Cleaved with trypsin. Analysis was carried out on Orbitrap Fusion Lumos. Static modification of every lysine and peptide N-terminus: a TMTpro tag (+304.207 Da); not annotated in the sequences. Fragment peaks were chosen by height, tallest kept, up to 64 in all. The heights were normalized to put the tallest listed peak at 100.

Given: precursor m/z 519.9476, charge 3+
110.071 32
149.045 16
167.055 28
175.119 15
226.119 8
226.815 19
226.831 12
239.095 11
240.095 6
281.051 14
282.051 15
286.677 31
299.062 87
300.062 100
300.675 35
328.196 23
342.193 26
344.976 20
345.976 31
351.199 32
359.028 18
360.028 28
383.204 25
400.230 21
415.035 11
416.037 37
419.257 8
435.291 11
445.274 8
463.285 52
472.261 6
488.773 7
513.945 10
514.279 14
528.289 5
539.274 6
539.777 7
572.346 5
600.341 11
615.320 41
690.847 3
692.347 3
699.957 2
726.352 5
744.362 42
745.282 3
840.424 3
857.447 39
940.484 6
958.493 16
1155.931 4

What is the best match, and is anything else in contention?
GTHTLESQPQR
Match probability: 99%

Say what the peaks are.
  110.071 Imm-H
  175.119 y1
  226.119 int(QP)
  300.675 b3++
  342.193 b4-H2O++
  351.199 b4++
  383.204 y3-NH3
  400.230 y3
  435.291 a2
  445.274 b2-H2O
  463.285 b2
  472.261 b6++
  513.945 p-H2O+++
  514.279 p-H2O+++ M+1
  528.289 y4
  539.274 y9-H2O++
  539.777 y9-H2O++ M+1
  572.346 a3
  600.341 b3
  615.320 y5
  726.352 y6-H2O
  744.362 y6
  840.424 y7-NH3
  857.447 y7
  940.484 y8-H2O
  958.493 y8

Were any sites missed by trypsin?
None.

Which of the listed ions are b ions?
b2, b3, b4 and b6.